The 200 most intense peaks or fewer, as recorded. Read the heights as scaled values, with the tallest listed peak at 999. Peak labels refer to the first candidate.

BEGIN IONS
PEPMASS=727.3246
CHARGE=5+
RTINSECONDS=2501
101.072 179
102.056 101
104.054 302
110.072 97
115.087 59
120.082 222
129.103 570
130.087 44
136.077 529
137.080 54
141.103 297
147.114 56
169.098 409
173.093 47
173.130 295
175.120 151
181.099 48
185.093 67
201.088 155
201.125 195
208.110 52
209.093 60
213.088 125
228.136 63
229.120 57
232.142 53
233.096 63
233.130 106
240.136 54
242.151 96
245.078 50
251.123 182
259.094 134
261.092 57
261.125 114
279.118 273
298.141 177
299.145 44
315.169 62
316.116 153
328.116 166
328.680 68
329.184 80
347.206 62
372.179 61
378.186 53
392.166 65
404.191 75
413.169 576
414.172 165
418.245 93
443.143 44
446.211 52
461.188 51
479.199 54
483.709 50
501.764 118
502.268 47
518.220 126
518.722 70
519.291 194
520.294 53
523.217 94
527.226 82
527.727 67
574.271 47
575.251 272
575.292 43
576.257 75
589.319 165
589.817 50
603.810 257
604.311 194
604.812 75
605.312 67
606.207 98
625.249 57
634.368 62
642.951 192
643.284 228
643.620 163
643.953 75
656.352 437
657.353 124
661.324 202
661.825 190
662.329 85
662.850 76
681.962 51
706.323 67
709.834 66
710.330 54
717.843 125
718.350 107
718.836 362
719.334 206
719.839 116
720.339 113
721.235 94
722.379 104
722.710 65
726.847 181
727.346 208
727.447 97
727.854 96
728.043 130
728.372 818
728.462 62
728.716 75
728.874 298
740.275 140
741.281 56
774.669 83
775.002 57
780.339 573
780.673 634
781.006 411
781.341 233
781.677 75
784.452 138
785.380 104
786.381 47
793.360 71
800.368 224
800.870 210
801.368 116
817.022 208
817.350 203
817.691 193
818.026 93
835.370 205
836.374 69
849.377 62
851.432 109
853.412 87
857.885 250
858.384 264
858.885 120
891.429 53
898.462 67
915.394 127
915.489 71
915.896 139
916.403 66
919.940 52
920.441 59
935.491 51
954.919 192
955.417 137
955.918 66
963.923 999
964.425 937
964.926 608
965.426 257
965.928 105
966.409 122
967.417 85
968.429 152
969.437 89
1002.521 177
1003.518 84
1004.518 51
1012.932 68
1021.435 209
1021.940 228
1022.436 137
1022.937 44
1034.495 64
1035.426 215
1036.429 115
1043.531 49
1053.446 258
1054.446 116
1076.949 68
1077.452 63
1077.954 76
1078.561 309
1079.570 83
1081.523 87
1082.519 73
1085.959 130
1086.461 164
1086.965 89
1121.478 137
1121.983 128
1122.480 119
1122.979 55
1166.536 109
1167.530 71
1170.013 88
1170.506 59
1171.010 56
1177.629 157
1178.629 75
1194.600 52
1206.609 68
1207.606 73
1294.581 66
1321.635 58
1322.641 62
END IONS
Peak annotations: y1+ +R at 175.120, y3+ +TA at 347.206, y4+ +A at 418.245, y5+ +T at 519.291, y6+ +H at 656.352, y6++ at 328.680, y7+ +K at 784.452, y8+ +M at 915.489, y9+ +S at 1002.521, y9++ at 501.764, y11+ +GF at 1206.609, y11++ at 603.810, y12+ +D at 1321.635, y12++ at 661.324, y13++ +D at 718.836, y14++ +Y at 800.368, y15++ +D at 857.885, y16++ +D at 915.394, y17++ +P at 963.923, y17+++ at 642.951, y18++ +D at 1021.435, y19++ +E at 1085.959, y20++ +A at 1121.478, y21++ +P at 1170.013, y21+++ at 780.339, b2+ +ME at 261.092, b4+ +KG at 446.211, b5+ +E at 575.251, b7+ +PY at 835.370, b8+ +M at 966.409, b8++ at 483.709, b9+ +S at 1053.446, b9++ at 527.226, b10+ +I at 1166.536, b11+ +Q at 1294.581, y8-NH3+ at 898.462, y13-H2O++ at 709.834, y15-NH3++ at 849.377, y17-H2O++ at 954.919, y18-NH3++ at 1012.932, y19-H2O++ at 1076.949, b9-H2O+ at 1035.426, b9-H2O++ at 518.220, a2+ at 233.096, int. PA-CO at 141.103, int. PA at 169.098, int. TA at 173.093, int. SI-CO at 173.130, int. DP-CO at 185.093, int. AE at 201.088, int. SI at 201.125, int. DP at 213.088, int. PY-CO at 233.130, int. IQ at 242.151, int. ED at 245.078, int. PY at 261.125, int. PAE at 298.141, int. EKG at 315.169, int. AED at 316.116, int. DPD at 328.116, int. SIQ at 329.184, int. PYM at 392.166, int. PAED at 413.169, int. DPDD at 443.143, int. PYMS at 479.199, int. PDDYD at 606.207, int. PAEDPD at 625.249, int. PYMSIQ at 720.339, int. PDDYDD at 721.235, immonium Q at 101.072, immonium E at 102.056, immonium M at 104.054, immonium H at 110.072, immonium F at 120.082, immonium Y at 136.077, immonium Y isotope at 137.080, int. PAE isotope at 299.145, int. PAED isotope at 414.172, y9++ isotope at 502.268, b9-H2O++ isotope at 518.722, y5+ isotope at 520.294, b9++ isotope at 527.727, b5+ isotope at 576.257, y11++ isotope at 604.311, y11++ 2nd isotope at 604.812, y11++ 3rd isotope at 605.312, y17+++ isotope at 643.284, y17+++ 2nd isotope at 643.620, y17+++ 3rd isotope at 643.953, y6+ isotope at 657.353, y12++ isotope at 661.825, y12++ 2nd isotope at 662.329, y13-H2O++ isotope at 710.330, y13++ isotope at 719.334, y13++ 2nd isotope at 719.839, y21+++ isotope at 780.673, y21+++ 2nd isotope at 781.006, y21+++ 3rd isotope at 781.341, y14++ isotope at 800.870, y14++ 2nd isotope at 801.368, b7+ isotope at 836.374, y15++ isotope at 858.384, y15++ 2nd isotope at 858.885, y16++ isotope at 915.896, y16++ 2nd isotope at 916.403, y17-H2O++ isotope at 955.417, y17-H2O++ 2nd isotope at 955.918, y17++ isotope at 964.425, y17++ 2nd isotope at 964.926, y17++ 3rd isotope at 965.426, b8+ isotope at 967.417, y9+ isotope at 1003.518, y9+ 2nd isotope at 1004.518, y18++ isotope at 1021.940, y18++ 2nd isotope at 1022.436, y18++ 3rd isotope at 1022.937, b9-H2O+ isotope at 1036.429, b9+ isotope at 1054.446, y19-H2O++ isotope at 1077.452, y19-H2O++ 2nd isotope at 1077.954, y19++ isotope at 1086.461, y19++ 2nd isotope at 1086.965, y20++ isotope at 1121.983, y20++ 2nd isotope at 1122.480, y20++ 3rd isotope at 1122.979, b10+ isotope at 1167.530, y21++ isotope at 1170.506, y21++ 2nd isotope at 1171.010, y11+ isotope at 1207.606, y12+ isotope at 1322.641
Peptide call: MEKGEPYMSIQPAEDPDDYDDGFSMKHTATAR
Confidence: 99%
Close rivals: none found
Modifications: none
Elemental formula: C154H230N40O56S3
Theoretical neutral mass: 3631.5541 Da
Protein: SWI/SNF-related matrix-associated actin-dependent regulator of chromatin subfamily E member 1 (SMARCE1, Q969G3)
Protein positions: 164-195
Species: Homo sapiens
Precursor neutral mass: 3631.587 Da
Order not shown by the fragments: M1-E2, K3-G4, P6-Y7, G22-F23, T30-A31

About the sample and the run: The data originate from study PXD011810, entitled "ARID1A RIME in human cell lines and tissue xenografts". Taxon: Homo sapiens. Sample conditions: treatment: BRG1 immunoprecipitation; extract: chromatin-bound proteins (RIME); method: Q Exactive HF, data-dependent MS2, label-free. Cleaved with trypsin. Fragmentation | HCD.